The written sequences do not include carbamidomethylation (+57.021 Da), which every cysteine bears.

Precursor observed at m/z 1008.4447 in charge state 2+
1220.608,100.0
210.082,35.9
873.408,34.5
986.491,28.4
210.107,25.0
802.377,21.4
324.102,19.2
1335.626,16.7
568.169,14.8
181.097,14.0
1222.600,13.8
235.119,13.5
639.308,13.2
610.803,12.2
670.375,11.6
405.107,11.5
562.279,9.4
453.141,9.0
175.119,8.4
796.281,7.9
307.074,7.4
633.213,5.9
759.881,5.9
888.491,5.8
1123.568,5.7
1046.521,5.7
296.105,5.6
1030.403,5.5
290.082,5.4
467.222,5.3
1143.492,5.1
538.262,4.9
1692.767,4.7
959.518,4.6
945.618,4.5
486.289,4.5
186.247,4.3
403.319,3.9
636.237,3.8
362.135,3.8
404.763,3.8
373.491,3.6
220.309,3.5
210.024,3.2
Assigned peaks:
175.119,y1 +R
467.222,y3 +YE
538.262,y4 +A
639.308,y5 +T
802.377,y6 +Y
873.408,y7 +A
986.491,y8 +L
1123.568,y9 +H
562.279,y9^2+
1220.608,y10 +P
610.803,y10^2+
1335.626,y11 +D
1692.767,y14 +EDL
324.102,b2 +YC
453.141,b3 +E
568.169,b4 +D
796.281,b6 +LD
1030.403,b8 +PH
1143.492,b9 +L
296.105,a2
235.119,internal PH
290.082,internal CE
405.107,internal CED
Best hit: YCEDLDPHLAYTAYER
Assignment confidence: 0.99
Bonds covered: 13 of 15
Measured neutral mass: 2014.875 Da
Residues the ladder does not order: Y1-C2, Y14-E15

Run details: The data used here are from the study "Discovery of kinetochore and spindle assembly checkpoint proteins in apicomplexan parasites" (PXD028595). Species: Plasmodium berghei anka. Sample conditions: strain: ANKA; extract: immunoprecipitation (on-bead digest). Source instrument: Q Exactive HF.